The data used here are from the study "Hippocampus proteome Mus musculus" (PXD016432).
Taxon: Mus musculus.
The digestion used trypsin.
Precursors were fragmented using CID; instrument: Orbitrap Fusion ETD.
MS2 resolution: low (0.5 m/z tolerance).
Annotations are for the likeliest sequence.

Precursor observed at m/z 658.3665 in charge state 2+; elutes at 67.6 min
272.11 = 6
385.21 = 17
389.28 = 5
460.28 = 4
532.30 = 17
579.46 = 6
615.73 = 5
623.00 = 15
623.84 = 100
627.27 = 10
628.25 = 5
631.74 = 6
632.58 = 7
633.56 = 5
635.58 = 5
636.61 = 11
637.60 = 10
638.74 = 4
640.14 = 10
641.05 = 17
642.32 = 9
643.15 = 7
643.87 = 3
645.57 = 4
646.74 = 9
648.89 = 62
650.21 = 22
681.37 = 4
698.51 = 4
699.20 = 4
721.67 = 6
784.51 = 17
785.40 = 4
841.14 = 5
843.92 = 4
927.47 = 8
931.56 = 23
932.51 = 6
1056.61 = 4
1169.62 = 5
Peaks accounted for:
y3 +ELK	389.28
y4 +A	460.28
y7 +QPV	784.51
y8 +F	931.56
y10^2 +LL	579.46
b2 +[Carbamyl]-DL	272.11
b3 +L	385.21
b4 +F	532.30
b8	927.47
b9 +E	1056.61
b10 +L	1169.62
b5-18	642.32
precursor-18^2	648.89
precursor-17^2	650.21
y7 M+1	785.40
y8 M+1	932.51
What it could be:
#1 [Carbamyl]-DLLFQPVAELK (0.85)
#2 something unlisted (0.15)
PTMs: carbamylation on the N-terminus | Chemical formula: C61H98N14O18 | Calculated mass: 1314.7184 Da | Mass error: +0.1 ppm | Matched intensity: 45% | Cleavages seen: 8 of 10 | Protein: ATP-dependent 6-phosphofructokinase, platelet type (Pfkp, Q9WUA3) | Protein positions: 725-735 | Neutral mass: 1314.718 Da